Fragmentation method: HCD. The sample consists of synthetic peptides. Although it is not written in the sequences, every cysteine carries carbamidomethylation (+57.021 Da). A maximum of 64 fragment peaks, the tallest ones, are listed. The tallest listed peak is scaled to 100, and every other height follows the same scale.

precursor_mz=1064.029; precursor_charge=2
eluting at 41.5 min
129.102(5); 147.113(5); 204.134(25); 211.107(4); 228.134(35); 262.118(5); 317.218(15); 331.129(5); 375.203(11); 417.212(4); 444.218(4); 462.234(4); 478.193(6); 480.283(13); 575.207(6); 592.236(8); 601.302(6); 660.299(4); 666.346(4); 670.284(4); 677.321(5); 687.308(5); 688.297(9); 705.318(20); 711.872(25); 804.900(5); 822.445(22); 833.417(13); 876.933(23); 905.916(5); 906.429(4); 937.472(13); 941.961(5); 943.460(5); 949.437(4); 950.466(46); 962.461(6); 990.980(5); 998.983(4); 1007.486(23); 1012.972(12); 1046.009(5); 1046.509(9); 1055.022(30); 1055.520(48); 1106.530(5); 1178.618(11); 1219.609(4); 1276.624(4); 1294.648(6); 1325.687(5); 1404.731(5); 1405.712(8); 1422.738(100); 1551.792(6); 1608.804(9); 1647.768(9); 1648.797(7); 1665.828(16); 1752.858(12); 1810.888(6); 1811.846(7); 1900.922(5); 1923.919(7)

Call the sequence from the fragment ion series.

Neutral mass 2126.043 Da (precursor m/z 1064.029, 2+).

y ladder as read from the C-terminus, with water plus a proton (19.018) as the base:
y1 147.113: +128.095 = K
y2 204.134: +57.021 = G
y3 317.218: +113.084 = L/I
y4 480.283: +163.065 = Y
y ion 666.346: +186.063 = a gap, perhaps W, or A + D, or E + G
y ion 822.445: +156.099 = R
y ion 937.472: +115.027 = D
y ion 1178.618: +241.146 = a gap, perhaps L/I + Q
y ion 1325.687: +147.069 = F
y ion 1422.738: +97.051 = P
y ion 1551.792: +129.054 = E
y ion 1608.804: +57.012 = G
y ion 1665.828: +57.024 = G
y ion 1752.858: +87.030 = S
Delta mass, final y ion to intact peptide (MH+): 374.19 = an unresolved gap

Series: b; read from: N-terminus; start: a proton (1.007):
b2 228.134: +227.127 = a gap, perhaps A + R, or L/I + N, or Q + V
b3 375.203: +147.069 = F
b4 462.234: +87.031 = S
b ion 705.318: +243.084 = a gap, perhaps D + Q, or E + N, or G + W
b ion 949.437: +244.119 = a gap, perhaps F + P, or L/I + M
b ion 1647.768: +698.331 = an unresolved gap
b ion 1923.919: +276.151 = a gap, perhaps L/I + Y
How far from the last b ion to MH+ minus water? 185.12 = a gap, perhaps G + K

Reading, N- to C-terminus: (227.127 Da)FSGGEPF(241.146 Da)DR(186.063 Da)YLGK (unresolved stretches are given as masses). Leu and Ile weigh the same, so both are written L.

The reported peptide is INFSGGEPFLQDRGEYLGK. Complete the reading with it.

227.127 Da is IN, whose residues add up to 227.127.
241.146 Da is LQ, whose residues add up to 241.143.
186.063 Da is GE, whose residues add up to 186.064.
The peptide's calculated mass is 2126.043 Da.

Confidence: 99%
Fragment annotation:
129.102,y1-H2O
147.113,y1
204.134,y2
211.107,b2-NH3
228.134,b2
262.118,internal NF
317.218,y3
375.203,b3
444.218,b4-H2O
462.234,b4
480.283,y4
601.302,internal PFLQD
666.346,y6
677.321,a7
687.308,b7-H2O
688.297,b7-NH3
705.318,b7
711.872,y12(2+)
804.900,y14(2+)
822.445,y7
833.417,y15(2+)
876.933,y16(2+)
905.916,b16(2+)
937.472,y8
941.961,y17-NH3(2+)
949.437,b9
950.466,y17(2+)
962.461,b17(2+)
990.980,b18(2+)
998.983,y18-NH3(2+)
1007.486,y18(2+)
1055.022,prec-H2O(2+)
1055.520,prec-NH3(2+)
1178.618,y10
1325.687,y11
1404.731,y12-H2O
1405.712,y12-NH3
1422.738,y12
1551.792,y13
1608.804,y14
1647.768,b15
1648.797,y15-NH3
1665.828,y15
1752.858,y16
1923.919,b17